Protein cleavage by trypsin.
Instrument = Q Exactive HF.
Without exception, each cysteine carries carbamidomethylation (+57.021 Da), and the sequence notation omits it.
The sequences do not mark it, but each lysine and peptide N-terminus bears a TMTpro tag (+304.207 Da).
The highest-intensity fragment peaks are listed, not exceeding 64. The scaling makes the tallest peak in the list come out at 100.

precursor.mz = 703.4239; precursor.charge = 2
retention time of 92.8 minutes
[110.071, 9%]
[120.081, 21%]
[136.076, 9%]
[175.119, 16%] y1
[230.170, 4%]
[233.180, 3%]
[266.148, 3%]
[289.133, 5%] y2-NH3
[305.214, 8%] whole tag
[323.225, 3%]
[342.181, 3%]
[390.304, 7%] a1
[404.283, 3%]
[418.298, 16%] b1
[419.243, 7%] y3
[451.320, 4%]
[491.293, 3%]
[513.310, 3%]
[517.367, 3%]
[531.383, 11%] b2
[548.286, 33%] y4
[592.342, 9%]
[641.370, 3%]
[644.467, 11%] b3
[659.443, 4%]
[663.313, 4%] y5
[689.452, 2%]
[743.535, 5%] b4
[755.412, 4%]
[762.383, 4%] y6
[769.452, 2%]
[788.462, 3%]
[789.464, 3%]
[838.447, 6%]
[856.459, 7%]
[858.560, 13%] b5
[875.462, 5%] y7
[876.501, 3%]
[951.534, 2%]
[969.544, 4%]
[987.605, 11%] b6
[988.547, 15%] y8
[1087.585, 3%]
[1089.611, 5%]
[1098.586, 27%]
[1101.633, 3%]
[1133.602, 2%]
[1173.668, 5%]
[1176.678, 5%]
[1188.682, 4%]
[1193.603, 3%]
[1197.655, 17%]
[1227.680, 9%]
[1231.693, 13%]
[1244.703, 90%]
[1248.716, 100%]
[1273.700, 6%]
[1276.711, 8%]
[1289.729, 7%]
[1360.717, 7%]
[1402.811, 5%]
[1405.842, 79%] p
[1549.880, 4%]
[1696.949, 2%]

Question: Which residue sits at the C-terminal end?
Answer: Arginine, i.e. R.

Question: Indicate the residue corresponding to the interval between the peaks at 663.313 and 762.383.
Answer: It works out to 99.070, which fits valine (V) (residue mass 99.068).

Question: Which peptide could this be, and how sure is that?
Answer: ILLVDEIMR
Assignment confidence: 0.99

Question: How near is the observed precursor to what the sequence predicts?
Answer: With a calculated m/z of 703.4240, the error comes to -0.2 ppm.

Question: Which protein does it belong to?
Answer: T-complex protein 1 subunit zeta (Cct6a, F7ELS2), residues 547 to 555.

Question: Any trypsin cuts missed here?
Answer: No.